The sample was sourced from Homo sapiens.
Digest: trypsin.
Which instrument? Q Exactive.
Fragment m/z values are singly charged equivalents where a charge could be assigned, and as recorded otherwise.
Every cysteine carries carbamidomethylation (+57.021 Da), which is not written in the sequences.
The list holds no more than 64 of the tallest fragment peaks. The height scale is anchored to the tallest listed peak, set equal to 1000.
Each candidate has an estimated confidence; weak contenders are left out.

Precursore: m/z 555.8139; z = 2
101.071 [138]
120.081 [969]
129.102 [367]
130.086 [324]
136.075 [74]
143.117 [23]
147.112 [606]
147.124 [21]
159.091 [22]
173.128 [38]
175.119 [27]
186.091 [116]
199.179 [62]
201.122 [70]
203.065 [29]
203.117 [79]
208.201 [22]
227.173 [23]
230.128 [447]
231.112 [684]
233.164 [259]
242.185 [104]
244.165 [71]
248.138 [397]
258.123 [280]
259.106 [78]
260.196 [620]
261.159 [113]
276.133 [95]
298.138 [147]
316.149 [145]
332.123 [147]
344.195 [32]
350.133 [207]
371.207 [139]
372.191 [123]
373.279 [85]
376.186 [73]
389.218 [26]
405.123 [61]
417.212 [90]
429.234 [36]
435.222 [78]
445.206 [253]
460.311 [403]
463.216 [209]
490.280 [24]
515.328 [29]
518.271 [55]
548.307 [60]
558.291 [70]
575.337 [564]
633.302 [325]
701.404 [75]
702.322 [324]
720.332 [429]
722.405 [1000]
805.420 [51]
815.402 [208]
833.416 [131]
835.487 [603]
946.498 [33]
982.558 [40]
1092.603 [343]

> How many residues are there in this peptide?
The peptide has 9 residues.

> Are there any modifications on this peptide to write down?
Negative.

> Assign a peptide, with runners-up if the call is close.
QFLFDSILK (near certain)

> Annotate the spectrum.
y1 147.112
y2 260.196
y3 373.279
y4 460.311
y5 575.337
y6 722.405
y7 835.487
y8 982.558
b2 276.133
b3 389.218
y1-H2O 129.102
y1-NH3 130.086
y2-H2O 242.185
b2-H2O 258.123
b2-NH3 259.106
b3-H2O 371.207
b3-NH3 372.191
b4-H2O 518.271
b5-H2O 633.302
b6-H2O 720.332
b7-H2O 833.416
b8-H2O 946.498
a1 101.071
a2 248.138
int(SI-CO) 173.128
int(IL-CO) 199.179
int(SI) 201.122
int(DS) 203.065
int(IL) 227.173
int(FL-CO) 233.164
int(FL) 261.159
int(DSI-H2O) 298.138
int(DSI) 316.149
int(FDS-H2O) 332.123
int(FDS) 350.133
int(LFD) 376.186
int(DSIL) 429.234
int(LFDS) 463.216
immonium F 120.081

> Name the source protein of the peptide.
Transcription elongation factor, mitochondrial (TEFM, Q96QE5), residues 302 to 310.

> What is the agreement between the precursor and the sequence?
The calculated m/z is 555.8133, so the error is +1.0 ppm.

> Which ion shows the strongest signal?
The ion y6 gives the peak at m/z 722.405; it corresponds to the last 6 residues (FDSILK), charge 1+.

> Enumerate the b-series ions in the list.
b2 and b3.